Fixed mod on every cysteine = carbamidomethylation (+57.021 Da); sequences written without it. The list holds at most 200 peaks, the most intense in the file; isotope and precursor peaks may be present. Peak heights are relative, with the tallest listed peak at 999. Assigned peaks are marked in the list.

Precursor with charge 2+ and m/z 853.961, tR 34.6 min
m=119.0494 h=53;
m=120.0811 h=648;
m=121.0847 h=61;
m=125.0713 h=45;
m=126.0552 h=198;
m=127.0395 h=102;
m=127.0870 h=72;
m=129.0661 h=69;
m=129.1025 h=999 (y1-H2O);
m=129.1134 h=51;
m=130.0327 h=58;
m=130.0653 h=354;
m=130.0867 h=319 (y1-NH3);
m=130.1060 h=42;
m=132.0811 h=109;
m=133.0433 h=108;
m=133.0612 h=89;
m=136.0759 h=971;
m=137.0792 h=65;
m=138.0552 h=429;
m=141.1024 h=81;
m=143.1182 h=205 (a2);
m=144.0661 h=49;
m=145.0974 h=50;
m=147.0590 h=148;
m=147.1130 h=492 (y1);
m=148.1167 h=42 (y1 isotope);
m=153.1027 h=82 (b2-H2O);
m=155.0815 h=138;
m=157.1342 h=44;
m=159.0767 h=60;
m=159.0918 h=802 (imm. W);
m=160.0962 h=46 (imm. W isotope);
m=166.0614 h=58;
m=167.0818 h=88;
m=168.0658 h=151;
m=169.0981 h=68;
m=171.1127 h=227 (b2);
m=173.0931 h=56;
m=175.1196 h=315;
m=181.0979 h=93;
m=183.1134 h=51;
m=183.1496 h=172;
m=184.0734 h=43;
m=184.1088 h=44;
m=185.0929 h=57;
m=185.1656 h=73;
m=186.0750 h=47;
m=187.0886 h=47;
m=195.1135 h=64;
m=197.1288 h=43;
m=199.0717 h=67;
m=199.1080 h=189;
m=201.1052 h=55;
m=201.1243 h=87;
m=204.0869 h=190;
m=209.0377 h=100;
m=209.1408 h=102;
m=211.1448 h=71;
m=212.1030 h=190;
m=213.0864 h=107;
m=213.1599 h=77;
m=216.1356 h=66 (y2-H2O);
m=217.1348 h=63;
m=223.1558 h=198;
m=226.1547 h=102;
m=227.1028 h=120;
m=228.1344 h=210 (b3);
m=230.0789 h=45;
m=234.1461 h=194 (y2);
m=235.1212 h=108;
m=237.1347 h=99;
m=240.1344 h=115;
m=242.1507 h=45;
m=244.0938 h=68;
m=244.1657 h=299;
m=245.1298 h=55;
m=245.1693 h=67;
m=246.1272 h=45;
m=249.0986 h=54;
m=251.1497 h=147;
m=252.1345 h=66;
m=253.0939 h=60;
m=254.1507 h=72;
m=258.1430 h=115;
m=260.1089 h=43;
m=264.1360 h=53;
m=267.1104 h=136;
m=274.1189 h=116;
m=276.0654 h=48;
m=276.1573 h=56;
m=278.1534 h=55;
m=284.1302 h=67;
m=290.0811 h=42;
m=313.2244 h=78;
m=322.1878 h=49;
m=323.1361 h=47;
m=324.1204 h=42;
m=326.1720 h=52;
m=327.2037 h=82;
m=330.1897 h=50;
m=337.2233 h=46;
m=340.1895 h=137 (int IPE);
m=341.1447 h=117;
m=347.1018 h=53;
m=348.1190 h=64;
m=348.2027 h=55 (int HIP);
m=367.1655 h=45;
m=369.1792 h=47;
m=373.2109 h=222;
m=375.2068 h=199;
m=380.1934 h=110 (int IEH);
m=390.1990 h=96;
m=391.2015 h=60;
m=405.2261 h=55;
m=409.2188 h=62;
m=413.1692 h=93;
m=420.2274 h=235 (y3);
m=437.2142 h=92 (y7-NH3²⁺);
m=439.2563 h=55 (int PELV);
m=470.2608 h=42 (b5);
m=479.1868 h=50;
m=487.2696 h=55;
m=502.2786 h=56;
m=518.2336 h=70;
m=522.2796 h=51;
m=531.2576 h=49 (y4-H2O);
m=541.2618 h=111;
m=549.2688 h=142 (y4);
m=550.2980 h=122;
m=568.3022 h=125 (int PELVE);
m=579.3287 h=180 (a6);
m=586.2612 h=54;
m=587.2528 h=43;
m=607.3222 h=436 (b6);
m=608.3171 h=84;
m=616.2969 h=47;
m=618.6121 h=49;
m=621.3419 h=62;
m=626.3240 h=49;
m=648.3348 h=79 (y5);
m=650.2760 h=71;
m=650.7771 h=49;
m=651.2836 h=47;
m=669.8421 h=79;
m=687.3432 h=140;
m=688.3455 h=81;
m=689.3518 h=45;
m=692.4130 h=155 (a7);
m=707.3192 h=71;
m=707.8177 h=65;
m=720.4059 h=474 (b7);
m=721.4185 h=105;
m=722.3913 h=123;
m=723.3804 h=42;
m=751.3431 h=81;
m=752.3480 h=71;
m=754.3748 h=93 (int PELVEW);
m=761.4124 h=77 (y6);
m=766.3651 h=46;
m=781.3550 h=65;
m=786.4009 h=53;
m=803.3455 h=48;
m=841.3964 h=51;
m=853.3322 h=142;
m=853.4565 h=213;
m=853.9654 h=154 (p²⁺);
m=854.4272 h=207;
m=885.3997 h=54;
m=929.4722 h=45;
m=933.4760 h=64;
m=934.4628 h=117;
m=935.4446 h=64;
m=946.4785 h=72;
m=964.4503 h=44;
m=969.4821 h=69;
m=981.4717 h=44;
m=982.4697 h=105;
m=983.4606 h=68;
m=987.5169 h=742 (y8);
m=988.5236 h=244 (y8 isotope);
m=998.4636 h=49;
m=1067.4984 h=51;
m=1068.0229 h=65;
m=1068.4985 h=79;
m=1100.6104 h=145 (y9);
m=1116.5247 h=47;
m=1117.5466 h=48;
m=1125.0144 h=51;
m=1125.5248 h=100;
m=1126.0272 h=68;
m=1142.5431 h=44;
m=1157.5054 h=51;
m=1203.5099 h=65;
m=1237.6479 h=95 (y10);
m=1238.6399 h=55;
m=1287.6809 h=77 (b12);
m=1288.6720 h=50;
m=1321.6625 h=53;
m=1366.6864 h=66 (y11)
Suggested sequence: AVGIEHIPELVEWSK
Probability correct: 99%
Mods: none; Formula: C79H123N19O23; Monoisotopic mass: 1705.9039 Da; Explained intensity: 34%; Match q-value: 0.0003; Observed mass: 1705.907 Da; Order taken from the database: A1-V2, P8-E9

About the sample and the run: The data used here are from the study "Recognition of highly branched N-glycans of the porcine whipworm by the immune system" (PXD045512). Biological source: Trichuris suis. Proteolysis was carried out with trypsin. These spectra were measured on Q Exactive.